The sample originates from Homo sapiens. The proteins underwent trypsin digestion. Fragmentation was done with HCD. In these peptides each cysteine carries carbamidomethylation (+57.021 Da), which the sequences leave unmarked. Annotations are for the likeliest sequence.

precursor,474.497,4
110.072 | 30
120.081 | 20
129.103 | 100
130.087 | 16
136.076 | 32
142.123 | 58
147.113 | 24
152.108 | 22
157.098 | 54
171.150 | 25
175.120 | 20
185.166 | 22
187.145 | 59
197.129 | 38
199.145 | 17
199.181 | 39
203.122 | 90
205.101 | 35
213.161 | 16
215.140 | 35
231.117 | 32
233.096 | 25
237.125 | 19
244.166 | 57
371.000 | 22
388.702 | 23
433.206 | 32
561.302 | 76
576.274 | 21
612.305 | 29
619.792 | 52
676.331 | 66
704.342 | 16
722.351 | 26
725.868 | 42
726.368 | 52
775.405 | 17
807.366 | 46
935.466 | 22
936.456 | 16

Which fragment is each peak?
129.103 y(1)-H2O; 130.087 y(1)-NH3; 147.113 y(1); 187.145 a(2); 197.129 b(2)-H2O; 215.140 b(2); 561.302 y(4); 576.274 y(9)^2; 619.792 y(10)^2; 676.331 y(5); 725.868 y(12)^2; 726.368 y(12)^2 iso1; 775.405 y(13)^2; 807.366 y(6); 935.466 y(7)

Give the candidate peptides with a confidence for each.
LTMVVLSSEKMDEREK
Chance of being right: 99%

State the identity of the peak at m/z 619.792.
The ion y(10)^2 accounts for m/z 619.792: the last 10 residues (SSEKMDEREK), charge 2+.

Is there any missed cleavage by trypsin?
2, after K10 and R14.

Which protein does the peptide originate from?
THO complex subunit 2 (THOC2, Q8NI27), residues 313 to 328.

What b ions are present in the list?
b2.